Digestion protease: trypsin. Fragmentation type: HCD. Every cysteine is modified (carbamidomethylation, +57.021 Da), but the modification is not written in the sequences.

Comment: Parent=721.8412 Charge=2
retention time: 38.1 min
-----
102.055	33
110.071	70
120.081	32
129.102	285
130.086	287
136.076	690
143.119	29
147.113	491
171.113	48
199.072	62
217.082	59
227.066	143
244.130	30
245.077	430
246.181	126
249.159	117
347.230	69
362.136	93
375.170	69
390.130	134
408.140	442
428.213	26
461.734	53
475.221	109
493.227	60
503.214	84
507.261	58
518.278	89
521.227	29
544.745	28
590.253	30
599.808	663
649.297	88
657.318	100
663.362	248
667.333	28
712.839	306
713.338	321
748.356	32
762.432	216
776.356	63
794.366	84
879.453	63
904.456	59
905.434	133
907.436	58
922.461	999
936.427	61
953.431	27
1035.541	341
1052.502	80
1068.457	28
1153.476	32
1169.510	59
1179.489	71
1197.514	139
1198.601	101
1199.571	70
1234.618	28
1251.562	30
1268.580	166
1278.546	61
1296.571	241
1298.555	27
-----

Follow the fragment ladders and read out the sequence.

Neutral mass 1441.668 Da (precursor m/z 721.8412, 2+).

Take water plus a proton (19.018) as the start and read the y series from the C-terminus:
y1 147.113: +128.095 = K
y2 246.181: +99.068 = V
y3 347.230: +101.049 = T
y4 507.261: +160.031 = C(+57.02)
y5 663.362: +156.101 = R
y6 762.432: +99.070 = V
y7 922.461: +160.029 = C(+57.02)
y8 1035.541: +113.080 = L/I
y9 1198.601: +163.060 = Y
The whole peptide (MH+) lies 244.07 above the last y ion, matching a mass that would fit D + E, or M(+15.99) + P

The b series is read from the N-terminus and starts from a proton (1.007):
b2 245.077: +244.070 = a mass that would fit D + E, or M(+15.99) + P
b3 408.140: +163.063 = Y
b4 521.227: +113.087 = L/I
b? 936.427: +415.200 = a gap of unknown composition
b? 1197.514: +261.087 = a mass that would fit C(+57.02) + T, or M(+15.99) + N
b? 1296.571: +99.057 = V
From the last b ion to the whole peptide (MH+ - H2O): 128.09 = K

Together the steps give [gap 244.070]YLCVRCTVK, with each open stretch written as its mass. I and L are not distinguished.

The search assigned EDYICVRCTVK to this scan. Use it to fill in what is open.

ED weighs 244.070, for the gap of 244.070.
Whole peptide: calculated 1441.669 Da, measured 1441.668.

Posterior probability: 0.99
Peak labels: a1+ = 102.055 | y1-H2O+ = 129.102 | y1-NH3+ = 130.086 | immonium Y = 136.076 | y1+ = 147.113 | a2+ = 217.082 | b2-H2O+ = 227.066 | b2+ = 245.077 | y2+ = 246.181 | y3+ = 347.230 | b3-H2O+ = 390.130 | b3+ = 408.140 | y7++ = 461.734 | a4+ = 493.227 | b4-H2O+ = 503.214 | y4+ = 507.261 | y8++ = 518.278 | b4+ = 521.227 | b9-H2O++ = 590.253 | y9++ = 599.808 | y10++ = 657.318 | y5+ = 663.362 | prec-H2O++ = 712.839 | prec-H2O++ iso1 = 713.338 | y6+ = 762.432 | y7-H2O+ = 904.456 | y7-NH3+ = 905.434 | y7+ = 922.461 | b7+ = 936.427 | y8+ = 1035.541 | a9+ = 1169.510 | b9-H2O+ = 1179.489 | b9+ = 1197.514 | y9+ = 1198.601 | a10+ = 1268.580 | b10+ = 1296.571